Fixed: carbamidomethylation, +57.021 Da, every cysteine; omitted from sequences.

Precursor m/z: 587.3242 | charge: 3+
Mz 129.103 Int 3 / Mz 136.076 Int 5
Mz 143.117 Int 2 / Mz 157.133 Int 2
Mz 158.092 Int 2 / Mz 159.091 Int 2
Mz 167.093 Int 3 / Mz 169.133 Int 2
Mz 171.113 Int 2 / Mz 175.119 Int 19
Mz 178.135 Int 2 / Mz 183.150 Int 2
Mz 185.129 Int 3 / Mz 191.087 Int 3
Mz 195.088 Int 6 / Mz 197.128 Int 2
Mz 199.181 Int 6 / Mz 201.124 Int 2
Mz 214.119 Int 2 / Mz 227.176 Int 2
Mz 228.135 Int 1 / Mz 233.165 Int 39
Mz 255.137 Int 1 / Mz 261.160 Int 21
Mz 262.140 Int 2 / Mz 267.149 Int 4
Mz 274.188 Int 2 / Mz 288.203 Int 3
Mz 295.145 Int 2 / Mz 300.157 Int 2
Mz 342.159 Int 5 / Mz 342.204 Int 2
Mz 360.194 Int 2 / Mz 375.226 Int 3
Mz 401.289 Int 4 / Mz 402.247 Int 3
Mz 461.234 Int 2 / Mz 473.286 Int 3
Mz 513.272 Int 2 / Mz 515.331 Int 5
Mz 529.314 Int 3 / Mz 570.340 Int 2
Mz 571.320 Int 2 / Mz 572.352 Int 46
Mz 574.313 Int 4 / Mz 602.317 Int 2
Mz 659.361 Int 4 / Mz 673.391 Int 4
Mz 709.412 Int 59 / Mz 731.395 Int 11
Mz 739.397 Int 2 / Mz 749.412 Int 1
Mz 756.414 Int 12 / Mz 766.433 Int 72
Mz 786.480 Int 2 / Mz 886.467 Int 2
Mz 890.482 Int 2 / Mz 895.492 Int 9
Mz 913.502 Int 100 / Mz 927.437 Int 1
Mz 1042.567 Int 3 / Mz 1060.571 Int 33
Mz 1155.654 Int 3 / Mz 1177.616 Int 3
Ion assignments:
158.092,y1-NH3
159.091,imm(W)
175.119,y1
199.181,a2
227.176,b2
360.194,y3
473.286,y4
659.361,y5
739.397,y6-NH3
756.414,y6
Suggested sequence: LLGLGHGDLQPWLNAR
Est. probability: 70%
Runners-up: LDHGARRPTPQEARR (prob. 5%)

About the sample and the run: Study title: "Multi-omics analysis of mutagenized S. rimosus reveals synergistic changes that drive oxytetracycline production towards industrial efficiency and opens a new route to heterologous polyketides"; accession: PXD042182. The sample comes from Streptomyces rimosus subsp. rimosus. Experimental condition: material: cells. The proteins underwent trypsin digestion. Mass spectrometer: Q Exactive HF. Fragment m/z values are singly charged equivalents where a charge could be assigned, and as recorded otherwise.